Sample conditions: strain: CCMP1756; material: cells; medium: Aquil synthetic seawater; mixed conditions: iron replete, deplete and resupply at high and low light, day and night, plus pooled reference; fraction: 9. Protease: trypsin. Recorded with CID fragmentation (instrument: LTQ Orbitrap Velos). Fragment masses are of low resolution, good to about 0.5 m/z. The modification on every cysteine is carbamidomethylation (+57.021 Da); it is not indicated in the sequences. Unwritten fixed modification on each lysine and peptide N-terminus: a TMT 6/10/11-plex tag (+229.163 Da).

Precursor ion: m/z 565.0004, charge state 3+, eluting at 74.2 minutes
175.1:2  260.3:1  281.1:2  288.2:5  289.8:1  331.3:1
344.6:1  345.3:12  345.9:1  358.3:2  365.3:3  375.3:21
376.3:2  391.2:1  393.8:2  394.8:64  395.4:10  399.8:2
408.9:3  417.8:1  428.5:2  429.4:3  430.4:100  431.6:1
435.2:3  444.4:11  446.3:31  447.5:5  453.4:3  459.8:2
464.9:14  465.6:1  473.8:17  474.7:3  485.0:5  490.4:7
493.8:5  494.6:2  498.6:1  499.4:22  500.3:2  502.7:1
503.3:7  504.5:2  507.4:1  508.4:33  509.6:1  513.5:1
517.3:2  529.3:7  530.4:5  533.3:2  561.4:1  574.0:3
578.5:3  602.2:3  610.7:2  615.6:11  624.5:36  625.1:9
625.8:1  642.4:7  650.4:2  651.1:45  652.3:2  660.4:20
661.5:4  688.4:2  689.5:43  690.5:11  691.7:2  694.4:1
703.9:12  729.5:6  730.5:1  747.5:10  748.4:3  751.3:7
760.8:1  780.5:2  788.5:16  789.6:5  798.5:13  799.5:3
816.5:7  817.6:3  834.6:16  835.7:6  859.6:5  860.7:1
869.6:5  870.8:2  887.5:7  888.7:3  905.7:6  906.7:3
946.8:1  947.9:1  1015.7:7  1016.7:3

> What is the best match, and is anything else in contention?
LFAQVASSLTASLR
Match probability: 99%

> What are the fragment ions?
175.1 y1 | 288.2 y2 | 375.3 y3 | 446.3 y4 | 660.4 y6 | 747.5 y7 | 834.6 y8 | 905.7 y9 | 453.4 y9^2 | 490.4 b2 | 689.5 b4 | 345.3 b4^2 | 788.5 b5 | 394.8 b5^2 | 859.6 b6 | 430.4 b6^2 | 473.8 b7^2 | 517.3 b8^2 | 574.0 b9^2 | 624.5 b10^2 | 703.9 b12^2 | 529.3 y5-H2O | 642.4 y6-H2O | 729.5 y7-H2O | 816.5 y8-H2O | 444.4 y9-H2O^2 | 464.9 b7-H2O^2 | 508.4 b8-H2O^2 | 615.6 b10-H2O^2 | 651.1 b11-H2O^2 | 376.3 y3 13C | 690.5 b4 13C | 730.5 y7-H2O 13C | 748.4 y7 13C | 789.6 b5 13C | 817.6 y8-H2O 13C | 835.7 y8 13C | 860.7 b6 13C | 906.7 y9 13C